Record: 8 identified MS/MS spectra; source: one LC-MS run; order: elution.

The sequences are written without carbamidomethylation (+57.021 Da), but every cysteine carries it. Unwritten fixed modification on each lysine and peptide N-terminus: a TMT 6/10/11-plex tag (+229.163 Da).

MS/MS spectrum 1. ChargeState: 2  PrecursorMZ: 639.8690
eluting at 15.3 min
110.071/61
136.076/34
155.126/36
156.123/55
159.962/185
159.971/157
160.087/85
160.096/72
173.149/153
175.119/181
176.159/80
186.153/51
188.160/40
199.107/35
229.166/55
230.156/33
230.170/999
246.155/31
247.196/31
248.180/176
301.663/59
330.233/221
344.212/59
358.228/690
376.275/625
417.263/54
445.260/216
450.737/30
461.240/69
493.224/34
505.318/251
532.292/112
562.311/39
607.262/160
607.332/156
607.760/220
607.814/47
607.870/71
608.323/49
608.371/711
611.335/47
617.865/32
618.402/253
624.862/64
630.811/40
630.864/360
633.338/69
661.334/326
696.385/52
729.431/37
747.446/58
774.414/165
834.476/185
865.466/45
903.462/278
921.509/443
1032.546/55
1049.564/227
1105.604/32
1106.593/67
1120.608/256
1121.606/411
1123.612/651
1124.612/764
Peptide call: QSSEIEK - very high
Matched peaks: 376.275 y1, 505.318 y2, 618.402 y3, 747.446 y4, 834.476 y5, 921.509 y6, 358.228 b1, 445.260 b2, 532.292 b3, 661.334 b4, 774.414 b5, 903.462 b6, 729.431 y4-H2O, 330.233 a1, 417.263 a2, 633.338 a4, 630.864 precursor-H2O++, 230.170 tag ion

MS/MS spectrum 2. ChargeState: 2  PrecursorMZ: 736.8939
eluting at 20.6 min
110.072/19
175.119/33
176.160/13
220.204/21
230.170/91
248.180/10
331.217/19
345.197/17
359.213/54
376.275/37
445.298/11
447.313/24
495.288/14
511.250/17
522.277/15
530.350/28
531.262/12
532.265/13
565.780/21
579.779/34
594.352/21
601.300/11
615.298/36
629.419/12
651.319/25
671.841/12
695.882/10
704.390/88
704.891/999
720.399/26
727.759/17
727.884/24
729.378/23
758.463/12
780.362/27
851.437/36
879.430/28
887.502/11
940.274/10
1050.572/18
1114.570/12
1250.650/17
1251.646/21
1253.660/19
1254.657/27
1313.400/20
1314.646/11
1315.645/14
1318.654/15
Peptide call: EYEEVM(+15.99)AK - high
Matched peaks: 376.275 y1, 447.313 y2, 594.352 y3, 1114.570 y7, 359.213 b1, 522.277 b2, 651.319 b3, 780.362 b4, 879.430 b5, 530.350 y3-CH4SO, 629.419 y4-CH4SO, 758.463 y5-CH4SO, 887.502 y6-CH4SO, 1050.572 y7-CH4SO, 331.217 a1, 851.437 a5, 704.891 precursor-CH4SO++, 727.884 precursor-H2O++, 230.170 tag ion

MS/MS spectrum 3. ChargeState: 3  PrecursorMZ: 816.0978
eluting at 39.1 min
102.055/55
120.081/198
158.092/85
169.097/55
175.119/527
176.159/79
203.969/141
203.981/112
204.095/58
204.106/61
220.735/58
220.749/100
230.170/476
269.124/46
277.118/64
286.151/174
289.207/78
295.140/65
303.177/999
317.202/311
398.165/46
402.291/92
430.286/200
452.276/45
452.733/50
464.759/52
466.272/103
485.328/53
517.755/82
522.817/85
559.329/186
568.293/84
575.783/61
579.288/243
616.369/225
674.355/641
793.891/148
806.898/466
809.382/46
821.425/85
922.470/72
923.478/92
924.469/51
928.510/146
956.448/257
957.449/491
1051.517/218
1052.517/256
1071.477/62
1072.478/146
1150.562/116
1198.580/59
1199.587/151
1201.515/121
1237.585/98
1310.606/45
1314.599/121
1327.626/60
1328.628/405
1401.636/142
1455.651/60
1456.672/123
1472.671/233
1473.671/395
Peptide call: ALAMPTNPALSPELQDAAHNR - high
Matched peaks: 175.119 y1, 568.293 y5, 924.469 y8, 1150.562 y10, 575.783 y10++, 1237.585 y11, 485.328 b3, 616.369 b4, 928.510 b7, 158.092 y1-NH3, 102.055 Imm-E, 230.170 tag ion

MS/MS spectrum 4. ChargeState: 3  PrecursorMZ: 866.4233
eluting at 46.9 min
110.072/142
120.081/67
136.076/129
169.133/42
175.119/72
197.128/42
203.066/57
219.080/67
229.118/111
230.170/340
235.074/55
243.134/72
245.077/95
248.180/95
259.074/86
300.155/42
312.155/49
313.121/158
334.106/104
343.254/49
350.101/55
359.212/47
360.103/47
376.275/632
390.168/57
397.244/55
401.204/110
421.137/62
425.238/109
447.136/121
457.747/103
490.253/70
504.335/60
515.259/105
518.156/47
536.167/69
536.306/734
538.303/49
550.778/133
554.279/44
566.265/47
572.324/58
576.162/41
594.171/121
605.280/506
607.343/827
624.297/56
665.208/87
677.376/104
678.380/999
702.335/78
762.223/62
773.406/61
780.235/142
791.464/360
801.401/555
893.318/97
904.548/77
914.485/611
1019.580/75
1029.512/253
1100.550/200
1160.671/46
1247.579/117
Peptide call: EMDPVIDAM(+15.99)SDEDLLAACK - very high
Matched peaks: 376.275 y1, 536.306 y2, 607.343 y3, 678.380 y4, 791.464 y5, 904.548 y6, 1019.580 y7, 359.212 b1, 490.253 b2, 605.280 b3, 702.335 b4, 801.401 b5, 914.485 b6, 1029.512 b7, 1100.550 b8, 1247.579 b9, 773.406 a5, 169.133 int(PV-CO), 197.128 int(PV), 203.066 int(SD), 219.080 int(AM(+15.99)), 229.118 int(ID), 235.074 int(M(+15.99)S), 245.077 int(DE), 300.155 int(IDA), 312.155 int(DPV), 334.106 int(DAM(+15.99)), 350.101 int(M(+15.99)SD), 360.103 int(DED), 421.137 int(DAM(+15.99)S), 425.238 int(DPVI), 447.136 int(SDED), 230.170 tag ion

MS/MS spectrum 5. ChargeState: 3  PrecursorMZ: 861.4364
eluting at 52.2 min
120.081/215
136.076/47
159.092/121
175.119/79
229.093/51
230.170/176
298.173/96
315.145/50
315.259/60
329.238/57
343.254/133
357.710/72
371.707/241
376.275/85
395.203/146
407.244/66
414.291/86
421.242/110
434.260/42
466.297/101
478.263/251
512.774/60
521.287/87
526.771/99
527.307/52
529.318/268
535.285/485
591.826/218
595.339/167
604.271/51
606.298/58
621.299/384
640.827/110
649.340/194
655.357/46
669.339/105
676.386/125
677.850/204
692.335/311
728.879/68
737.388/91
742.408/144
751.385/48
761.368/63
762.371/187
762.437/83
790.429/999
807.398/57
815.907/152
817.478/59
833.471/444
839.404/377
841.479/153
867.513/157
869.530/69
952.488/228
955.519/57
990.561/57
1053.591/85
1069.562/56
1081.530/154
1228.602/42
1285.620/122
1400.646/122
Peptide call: VHEFVNNLDGFELFAPEGYR - very high
Matched peaks: 175.119 y1, 395.203 y3, 621.299 y5, 692.335 y6, 839.404 y7, 952.488 y8, 1081.530 y9, 1228.602 y10, 1285.620 y11, 1400.646 y12, 329.238 b1, 466.297 b2, 595.339 b3, 298.173 b3++, 742.408 b4, 371.707 b4++, 841.479 b5, 421.242 b5++, 955.519 b6, 478.263 b6++, 1069.562 b7, 535.285 b7++, 591.826 b8++, 649.340 b9++, 677.850 b10++, 751.385 b11++, 815.907 b12++, 604.271 y5-NH3, 526.771 b7-NH3++, 640.827 b9-NH3++, 669.339 b10-NH3++, 807.398 b12-NH3++, 229.093 int(NN), 120.081 Imm-F, 136.076 Imm-Y, 230.170 tag ion

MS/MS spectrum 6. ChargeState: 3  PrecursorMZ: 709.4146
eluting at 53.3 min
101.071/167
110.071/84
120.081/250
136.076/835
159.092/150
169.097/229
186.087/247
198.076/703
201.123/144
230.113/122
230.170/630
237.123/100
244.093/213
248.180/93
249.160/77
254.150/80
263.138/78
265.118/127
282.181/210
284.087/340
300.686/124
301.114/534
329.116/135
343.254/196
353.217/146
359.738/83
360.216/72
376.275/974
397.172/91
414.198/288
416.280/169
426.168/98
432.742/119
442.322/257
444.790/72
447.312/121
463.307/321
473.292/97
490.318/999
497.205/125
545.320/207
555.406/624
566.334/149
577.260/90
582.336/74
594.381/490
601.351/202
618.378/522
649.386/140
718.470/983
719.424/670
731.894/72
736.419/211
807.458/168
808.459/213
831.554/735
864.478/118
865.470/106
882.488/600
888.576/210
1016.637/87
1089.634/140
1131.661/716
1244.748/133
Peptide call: LVLYLGQDIYTQNK - very high
Matched peaks: 376.275 y1, 490.318 y2, 618.378 y3, 719.424 y4, 360.216 y4++, 882.488 y5, 343.254 b1, 442.322 b2, 555.406 b3, 718.470 b4, 831.554 b5, 888.576 b6, 1016.637 b7, 1131.661 b8, 1244.748 b9, 473.292 y2-NH3, 601.351 y3-NH3, 864.478 y5-H2O, 432.742 y5-H2O++, 186.087 int(GQ), 230.113 int(TQ), 237.123 int(YT-CO), 244.093 int(QD), 265.118 int(YT), 301.114 int(GQD), 414.198 int(LGQD), 101.071 Imm-Q, 136.076 Imm-Y, 230.170 tag ion

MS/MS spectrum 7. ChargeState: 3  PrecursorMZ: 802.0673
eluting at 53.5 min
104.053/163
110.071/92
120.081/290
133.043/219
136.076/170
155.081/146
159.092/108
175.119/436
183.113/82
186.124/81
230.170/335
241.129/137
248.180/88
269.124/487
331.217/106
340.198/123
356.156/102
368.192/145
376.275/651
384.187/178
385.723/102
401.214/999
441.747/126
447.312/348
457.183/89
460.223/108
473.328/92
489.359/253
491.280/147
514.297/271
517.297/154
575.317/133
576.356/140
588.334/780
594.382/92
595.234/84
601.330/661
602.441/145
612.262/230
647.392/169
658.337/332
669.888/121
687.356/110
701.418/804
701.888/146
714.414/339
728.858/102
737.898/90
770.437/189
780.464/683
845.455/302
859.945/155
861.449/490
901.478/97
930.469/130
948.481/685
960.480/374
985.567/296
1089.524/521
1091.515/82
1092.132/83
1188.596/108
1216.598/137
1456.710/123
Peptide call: TWAICSPGNVEDMLSLPER - very high
Matched peaks: 175.119 y1, 401.214 y3, 514.297 y4, 601.330 y5, 714.414 y6, 845.455 y7, 960.480 y8, 1089.524 y9, 1188.596 y10, 1456.710 y13, 728.858 y13++, 331.217 b1, 517.297 b2, 588.334 b3, 701.418 b4, 861.449 b5, 948.481 b6, 1216.598 b9, 384.187 y3-NH3, 930.469 b6-H2O, 155.081 int(PG), 269.124 int(PGN), 356.156 int(SPGN), 368.192 int(PGNV), 612.262 int(PGNVED), 104.053 Imm-M, 133.043 Imm-C(cam), 159.092 Imm-W, 230.170 tag ion

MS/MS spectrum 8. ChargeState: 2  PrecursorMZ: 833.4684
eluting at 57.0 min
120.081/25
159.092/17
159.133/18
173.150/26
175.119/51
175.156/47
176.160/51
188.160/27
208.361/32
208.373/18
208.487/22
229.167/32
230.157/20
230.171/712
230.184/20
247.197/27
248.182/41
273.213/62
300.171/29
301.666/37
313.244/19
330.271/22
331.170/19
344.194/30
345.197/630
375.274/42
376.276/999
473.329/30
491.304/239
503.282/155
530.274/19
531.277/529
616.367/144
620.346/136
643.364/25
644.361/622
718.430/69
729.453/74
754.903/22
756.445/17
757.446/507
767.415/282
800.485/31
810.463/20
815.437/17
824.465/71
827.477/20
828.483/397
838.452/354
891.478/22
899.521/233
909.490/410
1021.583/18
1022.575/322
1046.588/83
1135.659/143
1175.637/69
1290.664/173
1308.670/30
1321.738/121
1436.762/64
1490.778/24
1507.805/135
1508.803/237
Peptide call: DWLLAAFEDK - very high
Matched peaks: 376.276 y1, 491.304 y2, 620.346 y3, 767.415 y4, 838.452 y5, 909.490 y6, 1022.575 y7, 1135.659 y8, 1321.738 y9, 345.197 b1, 531.277 b2, 644.361 b3, 757.446 b4, 828.483 b5, 899.521 b6, 1046.588 b7, 1175.637 b8, 1290.664 b9, 891.478 y6-H2O, 503.282 a2, 616.367 a3, 729.453 a4, 800.485 a5, 824.465 precursor-H2O++, 300.171 int(WL), 120.081 Imm-F, 159.092 Imm-W, 230.171 tag ion

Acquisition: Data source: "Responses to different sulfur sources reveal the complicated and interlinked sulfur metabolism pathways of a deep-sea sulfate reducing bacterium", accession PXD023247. Origin (species): Oceanidesulfovibrio marinus. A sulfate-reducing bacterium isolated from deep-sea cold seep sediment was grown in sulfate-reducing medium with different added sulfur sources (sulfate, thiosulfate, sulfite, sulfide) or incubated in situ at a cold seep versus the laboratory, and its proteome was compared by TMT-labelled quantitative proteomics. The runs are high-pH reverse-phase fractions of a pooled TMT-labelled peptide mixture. Sample details: run type: fraction series; strain: CS1; material: cells. Proteolysis was carried out with trypsin. MS instrument: Q Exactive Plus | fragmentation: HCD.